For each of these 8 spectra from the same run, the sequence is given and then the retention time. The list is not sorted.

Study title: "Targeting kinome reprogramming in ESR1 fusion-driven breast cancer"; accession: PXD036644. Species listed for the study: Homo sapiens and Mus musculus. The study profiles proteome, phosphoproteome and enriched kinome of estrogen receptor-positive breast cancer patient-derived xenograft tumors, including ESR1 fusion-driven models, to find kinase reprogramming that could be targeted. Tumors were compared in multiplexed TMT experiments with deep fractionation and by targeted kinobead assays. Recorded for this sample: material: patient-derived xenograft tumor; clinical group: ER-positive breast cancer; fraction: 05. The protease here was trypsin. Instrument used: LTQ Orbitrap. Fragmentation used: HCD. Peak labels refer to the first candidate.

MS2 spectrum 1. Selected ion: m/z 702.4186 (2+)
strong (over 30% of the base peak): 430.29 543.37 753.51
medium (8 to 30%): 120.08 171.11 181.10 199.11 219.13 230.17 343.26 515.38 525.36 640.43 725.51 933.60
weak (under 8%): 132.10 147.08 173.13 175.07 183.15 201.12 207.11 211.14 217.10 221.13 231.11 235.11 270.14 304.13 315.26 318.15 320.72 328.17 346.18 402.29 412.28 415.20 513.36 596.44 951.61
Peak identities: 120.08 -> imm(F) | 132.10 -> y1 | 147.08 -> internal-SS-CO | 171.11 -> internal-PT-CO | 175.07 -> internal-SS | 181.10 -> internal-PT-H2O | 183.15 -> internal-LP-CO | 199.11 -> internal-PT | 201.12 -> y2-H2O | 207.11 -> internal-FS-CO | 211.14 -> internal-LP | 217.10 -> internal-FS-H2O | 219.13 -> y2 | 230.17 -> whole tag | 235.11 -> internal-FS | 315.26 -> a1 | 328.17 -> internal-PTF-H2O | 343.26 -> b1 | 346.18 -> internal-PTF | 402.29 -> a2 | 412.28 -> b2-H2O | 430.29 -> b2 | 515.38 -> a3 | 525.36 -> b3-H2O | 543.37 -> b3 | 640.43 -> b4 | 725.51 -> a5 | 753.51 -> b5 | 933.60 -> b7-H2O | 951.61 -> b7
Ranked matches:
#1 [TMT6plex]-ISLPLPTFSSL (prob. 0.99)
RT: 102.2 min

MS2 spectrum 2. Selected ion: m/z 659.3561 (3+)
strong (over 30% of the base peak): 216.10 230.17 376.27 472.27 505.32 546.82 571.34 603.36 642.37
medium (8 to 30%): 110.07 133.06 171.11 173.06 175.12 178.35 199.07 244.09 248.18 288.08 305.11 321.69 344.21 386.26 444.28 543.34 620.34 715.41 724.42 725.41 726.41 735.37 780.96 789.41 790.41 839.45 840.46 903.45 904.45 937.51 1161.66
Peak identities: 173.06 -> b2 | 230.17 -> whole tag | 288.08 -> b3 | 376.27 -> y1 | 505.32 -> y2 | 546.82 -> y5^2 | 603.36 -> y6^2 | 620.34 -> y3 | 715.41 -> y8-H2O^2 | 724.42 -> y8^2 | 735.37 -> y4 | 780.96 -> y9^2
Ranked matches:
#1 GDDQLELIK[TMT6plex]DDEK[TMT6plex] (prob. 0.99)
RT: 53.8 min

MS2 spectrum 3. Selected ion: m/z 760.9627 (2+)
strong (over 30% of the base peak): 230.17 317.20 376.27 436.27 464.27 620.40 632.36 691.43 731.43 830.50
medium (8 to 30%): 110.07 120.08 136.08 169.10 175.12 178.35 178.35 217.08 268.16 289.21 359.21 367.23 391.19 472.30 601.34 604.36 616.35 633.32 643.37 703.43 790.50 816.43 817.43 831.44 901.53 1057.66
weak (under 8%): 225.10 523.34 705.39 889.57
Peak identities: 120.08 -> imm(F) | 169.10 -> internal-PA | 230.17 -> whole tag | 268.16 -> internal-PAV | 289.21 -> a1 | 317.20 -> b1 | 367.23 -> internal-PAVV | 376.27 -> y1 | 436.27 -> a2 | 464.27 -> b2 | 472.30 -> y7-NH3^2 | 523.34 -> y2 | 604.36 -> a4 | 620.40 -> y3 | 632.36 -> b4 | 691.43 -> y4 | 703.43 -> a5 | 731.43 -> b5 | 790.50 -> y5 | 830.50 -> b6 | 889.57 -> y6 | 901.53 -> b7 | 1057.66 -> y8
Ranked matches:
#1 [TMT6plex]-SFPAVVAPFK[TMT6plex] (prob. 0.99)
RT: 83.5 min

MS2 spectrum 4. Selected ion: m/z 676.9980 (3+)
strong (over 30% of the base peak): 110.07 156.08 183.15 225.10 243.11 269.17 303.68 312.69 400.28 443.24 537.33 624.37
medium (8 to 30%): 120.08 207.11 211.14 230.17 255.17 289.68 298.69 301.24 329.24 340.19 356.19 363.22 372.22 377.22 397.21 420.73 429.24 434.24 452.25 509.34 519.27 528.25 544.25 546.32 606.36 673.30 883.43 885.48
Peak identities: 110.07 -> imm(H) | 120.08 -> imm(F) | 156.08 -> y1 | 183.15 -> internal-PI-CO | 211.14 -> internal-PI | 225.10 -> y2-H2O | 230.17 -> whole tag | 243.11 -> y2 | 269.17 -> b3^2 | 301.24 -> a1 | 303.68 -> b4-H2O^2 | 312.69 -> b4^2 | 329.24 -> b1 | 340.19 -> internal-PIE | 356.19 -> y3 | 377.22 -> b5-H2O^2 | 397.21 -> internal-PIEG | 400.28 -> b2 | 434.24 -> b6-H2O^2 | 443.24 -> b6^2 | 509.34 -> a3 | 528.25 -> internal-PIEGM | 537.33 -> b3 | 544.25 -> y5 | 606.36 -> b4-H2O | 624.37 -> b4 | 673.30 -> y6 | 883.43 -> y8 | 885.48 -> b6
Ranked matches:
#1 [TMT6plex]-VAHSFNC[Carbamidomethyl]TPIEGMLSH (prob. 0.99)
RT: 64.1 min

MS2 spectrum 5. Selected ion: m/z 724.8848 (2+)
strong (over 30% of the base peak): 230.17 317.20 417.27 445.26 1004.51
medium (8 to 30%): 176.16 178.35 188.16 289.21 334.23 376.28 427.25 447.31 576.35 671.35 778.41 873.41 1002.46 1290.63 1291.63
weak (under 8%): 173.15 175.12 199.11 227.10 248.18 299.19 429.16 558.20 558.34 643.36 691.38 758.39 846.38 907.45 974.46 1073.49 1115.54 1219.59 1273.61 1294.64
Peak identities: 199.11 -> internal-PE-CO | 227.10 -> internal-PE | 230.17 -> whole tag | 289.21 -> a1 | 317.20 -> b1 | 376.28 -> y1 | 417.27 -> a2 | 427.25 -> b2-H2O | 429.16 -> internal-PESD | 445.26 -> b2 | 447.31 -> y2 | 558.20 -> internal-PESDE | 558.34 -> y3-H2O | 576.35 -> y3 | 643.36 -> a4 | 671.35 -> b4 | 691.38 -> y4 | 758.39 -> b5 | 778.41 -> y5 | 873.41 -> b6 | 907.45 -> y6 | 974.46 -> a7 | 1002.46 -> b7 | 1004.51 -> y7 | 1073.49 -> b8 | 1115.54 -> y8-NH3
Ranked matches:
#1 [TMT6plex]-SQPESDEAK[TMT6plex] (prob. 0.99)
RT: 26.5 min

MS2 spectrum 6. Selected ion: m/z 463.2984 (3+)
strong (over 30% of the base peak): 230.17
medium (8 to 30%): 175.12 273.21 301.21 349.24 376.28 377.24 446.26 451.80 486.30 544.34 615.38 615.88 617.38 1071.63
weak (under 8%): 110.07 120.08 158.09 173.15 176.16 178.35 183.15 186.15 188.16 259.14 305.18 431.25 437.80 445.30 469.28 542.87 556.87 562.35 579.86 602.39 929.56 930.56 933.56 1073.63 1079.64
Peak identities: 120.08 -> imm(F) | 158.09 -> y1-NH3 | 175.12 -> y1 | 230.17 -> whole tag | 259.14 -> y2-NH3 | 273.21 -> a1 | 301.21 -> b1 | 451.80 -> b4^2 | 469.28 -> y4-NH3 | 486.30 -> y4 | 544.34 -> y7^2 | 556.87 -> b6^2 | 602.39 -> internal-PFK[TMT6plex]
Ranked matches:
#1 [TMT6plex]-APFK[TMT6plex]PITR (prob. 0.98)
RT: 43.4 min

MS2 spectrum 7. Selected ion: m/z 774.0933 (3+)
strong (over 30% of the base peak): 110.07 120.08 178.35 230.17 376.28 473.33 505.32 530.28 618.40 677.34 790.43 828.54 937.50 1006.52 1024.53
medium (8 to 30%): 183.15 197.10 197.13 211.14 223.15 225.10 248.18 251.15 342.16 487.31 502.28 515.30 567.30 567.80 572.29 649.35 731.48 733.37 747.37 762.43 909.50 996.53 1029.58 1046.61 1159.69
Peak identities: 110.07 -> imm(H) | 120.08 -> imm(F) | 183.15 -> internal-PL-CO | 197.10 -> internal-SH-CO | 211.14 -> internal-PL | 223.15 -> internal-HL-CO | 225.10 -> internal-SH | 230.17 -> whole tag | 251.15 -> internal-HL | 376.28 -> y1 | 487.31 -> y2-H2O | 502.28 -> a3 | 505.32 -> y2 | 530.28 -> b3 | 572.29 -> b8-H2O^2 | 618.40 -> y3 | 649.35 -> a4 | 677.34 -> b4 | 731.48 -> y4 | 762.43 -> a5 | 790.43 -> b5 | 828.54 -> y5 | 909.50 -> a6 | 937.50 -> b6 | 996.53 -> a7 | 1006.52 -> b7-H2O | 1024.53 -> b7 | 1029.58 -> y6-NH3 | 1046.61 -> y6 | 1159.69 -> y7
Ranked matches:
#1 [TMT6plex]-GNEFLFSHLW[Dioxidation]PLIEK[TMT6plex] (prob. 0.90)
RT: 99.4 min

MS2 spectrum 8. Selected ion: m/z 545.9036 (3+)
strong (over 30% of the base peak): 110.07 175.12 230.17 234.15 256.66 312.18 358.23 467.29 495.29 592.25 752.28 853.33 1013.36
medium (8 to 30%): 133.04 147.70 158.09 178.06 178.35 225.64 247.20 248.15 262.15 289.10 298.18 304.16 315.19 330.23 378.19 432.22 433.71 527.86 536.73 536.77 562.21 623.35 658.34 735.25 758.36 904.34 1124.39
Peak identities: 110.07 -> imm(H) | 133.04 -> imm(C(cam)) | 158.09 -> y1-NH3 | 175.12 -> y1 | 230.17 -> whole tag | 248.15 -> b2^2 | 289.10 -> internal-QC[Carbamidomethyl] | 304.16 -> y2 | 312.18 -> b3^2 | 330.23 -> a1 | 358.23 -> b1 | 432.22 -> y3 | 433.71 -> b5-H2O^2 | 467.29 -> a2 | 495.29 -> b2 | 562.21 -> y8-H2O^2 | 592.25 -> y4 | 623.35 -> b3 | 735.25 -> y5-NH3 | 752.28 -> y5 | 853.33 -> y6 | 1013.36 -> y7 | 1124.39 -> y8-NH3
Ranked matches:
#1 [TMT6plex]-QHQC[Carbamidomethyl]TC[Carbamidomethyl]C[Carbamidomethyl]QER (prob. 0.99)
RT: 17.9 min